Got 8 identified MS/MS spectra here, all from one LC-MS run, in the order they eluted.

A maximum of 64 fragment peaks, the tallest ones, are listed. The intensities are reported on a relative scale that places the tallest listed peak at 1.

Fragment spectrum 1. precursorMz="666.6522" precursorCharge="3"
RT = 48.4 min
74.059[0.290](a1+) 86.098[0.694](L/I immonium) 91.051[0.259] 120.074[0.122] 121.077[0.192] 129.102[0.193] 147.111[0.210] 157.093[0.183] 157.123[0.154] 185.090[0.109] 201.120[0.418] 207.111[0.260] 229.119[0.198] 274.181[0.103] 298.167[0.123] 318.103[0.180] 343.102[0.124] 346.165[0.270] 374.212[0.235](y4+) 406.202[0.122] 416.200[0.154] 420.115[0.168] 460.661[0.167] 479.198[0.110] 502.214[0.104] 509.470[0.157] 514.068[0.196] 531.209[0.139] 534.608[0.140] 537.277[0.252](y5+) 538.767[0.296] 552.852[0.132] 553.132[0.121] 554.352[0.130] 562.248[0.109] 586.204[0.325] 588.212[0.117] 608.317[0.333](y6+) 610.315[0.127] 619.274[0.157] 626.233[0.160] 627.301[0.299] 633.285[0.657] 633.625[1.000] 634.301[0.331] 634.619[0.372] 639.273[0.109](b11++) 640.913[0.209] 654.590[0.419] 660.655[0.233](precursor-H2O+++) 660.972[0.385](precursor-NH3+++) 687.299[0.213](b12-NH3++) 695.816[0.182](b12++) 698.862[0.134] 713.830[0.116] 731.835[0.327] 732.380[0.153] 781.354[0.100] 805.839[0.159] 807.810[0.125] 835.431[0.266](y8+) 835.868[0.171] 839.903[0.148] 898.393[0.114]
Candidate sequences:
  TPDNEKYPSMNLAYAAGR - very likely, 90%

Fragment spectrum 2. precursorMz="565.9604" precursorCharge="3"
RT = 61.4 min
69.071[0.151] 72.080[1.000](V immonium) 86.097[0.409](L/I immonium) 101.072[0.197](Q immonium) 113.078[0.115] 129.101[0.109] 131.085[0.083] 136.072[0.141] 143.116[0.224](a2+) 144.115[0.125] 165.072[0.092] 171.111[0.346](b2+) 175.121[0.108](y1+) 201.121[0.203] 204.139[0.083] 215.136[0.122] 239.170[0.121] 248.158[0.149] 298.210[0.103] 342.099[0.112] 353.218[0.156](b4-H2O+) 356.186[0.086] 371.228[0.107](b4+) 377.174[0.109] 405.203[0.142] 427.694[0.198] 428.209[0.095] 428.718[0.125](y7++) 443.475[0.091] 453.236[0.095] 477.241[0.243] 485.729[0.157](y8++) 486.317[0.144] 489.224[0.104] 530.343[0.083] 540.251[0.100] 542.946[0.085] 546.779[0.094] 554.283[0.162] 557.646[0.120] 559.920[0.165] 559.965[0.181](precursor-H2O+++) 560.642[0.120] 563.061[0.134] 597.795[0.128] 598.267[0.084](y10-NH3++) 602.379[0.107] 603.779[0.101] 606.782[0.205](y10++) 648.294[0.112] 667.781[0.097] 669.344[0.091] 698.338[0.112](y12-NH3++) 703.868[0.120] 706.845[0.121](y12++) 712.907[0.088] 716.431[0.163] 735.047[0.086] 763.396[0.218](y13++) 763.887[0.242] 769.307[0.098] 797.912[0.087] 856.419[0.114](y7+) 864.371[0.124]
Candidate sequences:
  AVLSLQNNPGWGFHR - near certain, 99%

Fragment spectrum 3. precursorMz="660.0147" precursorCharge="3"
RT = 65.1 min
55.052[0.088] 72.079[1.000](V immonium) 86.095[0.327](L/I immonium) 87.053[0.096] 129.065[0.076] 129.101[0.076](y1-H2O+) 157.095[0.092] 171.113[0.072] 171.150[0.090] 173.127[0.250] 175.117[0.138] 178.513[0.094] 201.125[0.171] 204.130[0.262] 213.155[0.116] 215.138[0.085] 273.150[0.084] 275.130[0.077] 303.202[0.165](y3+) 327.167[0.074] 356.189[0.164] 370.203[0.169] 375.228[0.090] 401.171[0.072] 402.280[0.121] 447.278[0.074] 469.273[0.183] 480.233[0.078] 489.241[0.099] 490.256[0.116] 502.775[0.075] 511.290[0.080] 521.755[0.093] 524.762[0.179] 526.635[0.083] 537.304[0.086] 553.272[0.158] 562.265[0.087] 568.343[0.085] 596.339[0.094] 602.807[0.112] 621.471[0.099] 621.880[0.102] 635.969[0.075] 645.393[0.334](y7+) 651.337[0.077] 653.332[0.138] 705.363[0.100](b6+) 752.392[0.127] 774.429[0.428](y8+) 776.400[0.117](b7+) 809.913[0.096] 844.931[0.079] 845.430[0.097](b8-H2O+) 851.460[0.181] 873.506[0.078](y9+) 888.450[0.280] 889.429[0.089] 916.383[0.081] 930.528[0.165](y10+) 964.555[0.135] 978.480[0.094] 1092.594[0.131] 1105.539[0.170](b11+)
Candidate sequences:
  MPVYTIASNAGVEGSVVVGK - very likely, 90%

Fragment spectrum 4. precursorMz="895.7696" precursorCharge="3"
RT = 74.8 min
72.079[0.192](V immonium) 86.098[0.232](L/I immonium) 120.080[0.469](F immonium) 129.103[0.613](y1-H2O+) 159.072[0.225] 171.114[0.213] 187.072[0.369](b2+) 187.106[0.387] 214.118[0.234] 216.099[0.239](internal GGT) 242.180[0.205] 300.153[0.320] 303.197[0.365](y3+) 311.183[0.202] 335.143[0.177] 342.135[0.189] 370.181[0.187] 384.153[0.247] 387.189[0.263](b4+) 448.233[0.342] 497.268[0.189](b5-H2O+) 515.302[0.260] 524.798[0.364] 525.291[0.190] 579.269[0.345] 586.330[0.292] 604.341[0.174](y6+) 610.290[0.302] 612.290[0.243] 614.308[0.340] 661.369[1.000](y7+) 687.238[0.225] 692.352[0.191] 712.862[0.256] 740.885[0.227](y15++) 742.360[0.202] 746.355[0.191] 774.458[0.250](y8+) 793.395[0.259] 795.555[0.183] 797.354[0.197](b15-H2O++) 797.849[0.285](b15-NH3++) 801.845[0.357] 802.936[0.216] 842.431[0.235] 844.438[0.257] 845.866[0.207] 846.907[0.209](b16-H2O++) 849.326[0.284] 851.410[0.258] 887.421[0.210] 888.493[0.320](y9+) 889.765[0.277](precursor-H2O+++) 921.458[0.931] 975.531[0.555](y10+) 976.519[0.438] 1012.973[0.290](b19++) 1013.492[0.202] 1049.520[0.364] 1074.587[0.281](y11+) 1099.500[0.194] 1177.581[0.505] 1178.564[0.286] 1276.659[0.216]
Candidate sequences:
  EGSLKPEDYEGGTFTVSNLGGPFGVK - very likely, 90%

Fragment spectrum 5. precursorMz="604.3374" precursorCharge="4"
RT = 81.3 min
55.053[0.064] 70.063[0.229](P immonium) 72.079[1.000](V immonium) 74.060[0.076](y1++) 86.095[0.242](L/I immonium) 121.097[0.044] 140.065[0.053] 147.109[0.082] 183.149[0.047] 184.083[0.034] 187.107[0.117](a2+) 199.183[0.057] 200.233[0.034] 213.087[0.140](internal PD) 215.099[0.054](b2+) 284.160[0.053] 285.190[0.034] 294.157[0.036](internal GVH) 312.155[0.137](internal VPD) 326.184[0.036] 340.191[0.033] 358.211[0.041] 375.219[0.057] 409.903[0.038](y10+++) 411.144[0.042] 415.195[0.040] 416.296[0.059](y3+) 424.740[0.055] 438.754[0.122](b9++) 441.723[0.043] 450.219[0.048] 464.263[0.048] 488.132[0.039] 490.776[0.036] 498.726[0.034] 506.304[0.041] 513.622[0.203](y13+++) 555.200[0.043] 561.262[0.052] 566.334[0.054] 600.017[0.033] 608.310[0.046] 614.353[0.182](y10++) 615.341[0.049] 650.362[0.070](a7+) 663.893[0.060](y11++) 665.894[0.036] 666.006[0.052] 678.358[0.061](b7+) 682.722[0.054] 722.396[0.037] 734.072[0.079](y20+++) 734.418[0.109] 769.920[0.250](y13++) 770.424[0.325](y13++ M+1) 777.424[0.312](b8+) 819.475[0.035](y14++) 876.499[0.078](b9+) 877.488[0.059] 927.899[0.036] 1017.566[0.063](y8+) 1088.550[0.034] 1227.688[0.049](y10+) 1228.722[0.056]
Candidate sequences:
  DVGVHGLVVPDVPLEETEILRK - very likely, 90%

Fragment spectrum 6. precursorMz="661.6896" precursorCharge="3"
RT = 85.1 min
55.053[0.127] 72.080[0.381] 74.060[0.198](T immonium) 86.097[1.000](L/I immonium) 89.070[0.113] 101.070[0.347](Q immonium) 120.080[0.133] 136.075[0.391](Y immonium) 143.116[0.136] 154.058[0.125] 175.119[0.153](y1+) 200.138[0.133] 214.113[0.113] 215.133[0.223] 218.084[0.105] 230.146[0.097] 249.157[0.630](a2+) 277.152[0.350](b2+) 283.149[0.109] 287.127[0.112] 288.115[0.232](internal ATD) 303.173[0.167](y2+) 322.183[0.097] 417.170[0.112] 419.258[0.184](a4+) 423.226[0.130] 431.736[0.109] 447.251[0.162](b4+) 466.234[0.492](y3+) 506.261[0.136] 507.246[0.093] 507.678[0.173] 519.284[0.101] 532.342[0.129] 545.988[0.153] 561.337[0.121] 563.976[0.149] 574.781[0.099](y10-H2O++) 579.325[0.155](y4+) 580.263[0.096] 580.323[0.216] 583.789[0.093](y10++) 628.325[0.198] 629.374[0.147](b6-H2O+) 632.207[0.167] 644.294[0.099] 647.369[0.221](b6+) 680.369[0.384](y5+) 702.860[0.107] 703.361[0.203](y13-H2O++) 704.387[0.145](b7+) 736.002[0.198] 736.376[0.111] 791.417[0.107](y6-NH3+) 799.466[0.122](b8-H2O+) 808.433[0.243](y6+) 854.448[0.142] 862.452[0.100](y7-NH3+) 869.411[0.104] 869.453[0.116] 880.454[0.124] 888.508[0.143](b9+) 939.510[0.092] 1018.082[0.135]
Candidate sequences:
  LYLGLSGLATDAQTLYQR - near certain, 99%

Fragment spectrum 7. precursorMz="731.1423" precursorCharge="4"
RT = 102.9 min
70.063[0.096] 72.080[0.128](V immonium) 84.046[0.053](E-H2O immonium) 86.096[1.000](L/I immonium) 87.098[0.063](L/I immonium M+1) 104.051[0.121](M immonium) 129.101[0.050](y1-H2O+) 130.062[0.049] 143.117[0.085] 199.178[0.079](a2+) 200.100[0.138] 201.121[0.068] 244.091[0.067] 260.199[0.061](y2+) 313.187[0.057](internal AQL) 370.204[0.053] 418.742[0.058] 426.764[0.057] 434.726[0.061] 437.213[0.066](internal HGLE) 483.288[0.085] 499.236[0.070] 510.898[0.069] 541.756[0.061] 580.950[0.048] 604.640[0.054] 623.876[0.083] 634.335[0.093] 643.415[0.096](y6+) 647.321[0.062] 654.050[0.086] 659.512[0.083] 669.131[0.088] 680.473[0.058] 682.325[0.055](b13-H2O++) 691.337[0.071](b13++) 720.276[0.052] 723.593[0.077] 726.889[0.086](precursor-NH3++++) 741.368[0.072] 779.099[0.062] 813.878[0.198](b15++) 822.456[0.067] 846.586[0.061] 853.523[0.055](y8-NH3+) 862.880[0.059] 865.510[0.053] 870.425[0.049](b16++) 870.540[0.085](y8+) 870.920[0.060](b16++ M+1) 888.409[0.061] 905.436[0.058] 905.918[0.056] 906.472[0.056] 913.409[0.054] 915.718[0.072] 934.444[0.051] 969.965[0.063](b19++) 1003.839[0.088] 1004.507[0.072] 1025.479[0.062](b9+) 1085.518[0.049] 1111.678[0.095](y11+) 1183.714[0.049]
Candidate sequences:
  ILAC[Carbamidomethyl]MHGLEIGGEMNLAAGIQVAQLALK - very likely, 90%

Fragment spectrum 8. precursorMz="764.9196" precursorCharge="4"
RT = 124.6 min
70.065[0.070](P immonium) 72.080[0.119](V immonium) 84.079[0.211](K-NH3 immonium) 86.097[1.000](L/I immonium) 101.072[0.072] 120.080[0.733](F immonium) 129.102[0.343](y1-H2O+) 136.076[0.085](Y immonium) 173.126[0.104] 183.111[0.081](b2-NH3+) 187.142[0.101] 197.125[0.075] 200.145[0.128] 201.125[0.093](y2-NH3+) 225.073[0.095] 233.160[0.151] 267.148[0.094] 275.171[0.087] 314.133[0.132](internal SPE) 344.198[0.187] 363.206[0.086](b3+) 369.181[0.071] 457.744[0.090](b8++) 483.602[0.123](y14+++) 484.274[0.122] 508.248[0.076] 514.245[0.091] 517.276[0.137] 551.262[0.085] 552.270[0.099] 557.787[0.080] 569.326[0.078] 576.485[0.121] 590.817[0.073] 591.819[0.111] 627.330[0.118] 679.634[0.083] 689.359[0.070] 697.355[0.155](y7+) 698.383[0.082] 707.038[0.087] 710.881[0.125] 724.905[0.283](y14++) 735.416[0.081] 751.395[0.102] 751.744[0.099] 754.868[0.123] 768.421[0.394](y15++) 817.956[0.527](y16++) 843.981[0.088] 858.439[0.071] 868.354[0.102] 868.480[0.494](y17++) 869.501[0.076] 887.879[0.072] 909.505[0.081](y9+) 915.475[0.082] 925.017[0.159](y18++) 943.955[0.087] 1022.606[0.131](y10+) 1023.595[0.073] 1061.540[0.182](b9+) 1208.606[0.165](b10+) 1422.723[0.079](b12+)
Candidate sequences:
  AKYFYIAGFFLTVSPESILLVAEHAAAK - very likely, 90%

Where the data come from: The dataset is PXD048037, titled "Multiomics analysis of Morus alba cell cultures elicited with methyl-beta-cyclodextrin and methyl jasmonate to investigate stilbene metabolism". The sample is from Morus alba. Conditions of this sample: material: suspension culture cells; extract: total protein, phenol extraction, tryptic digest; time: 72 h. Proteolysis: trypsin. Peptides were fragmented with CID and the spectra were recorded on 6550 iFunnel Q-TOF LC/MS.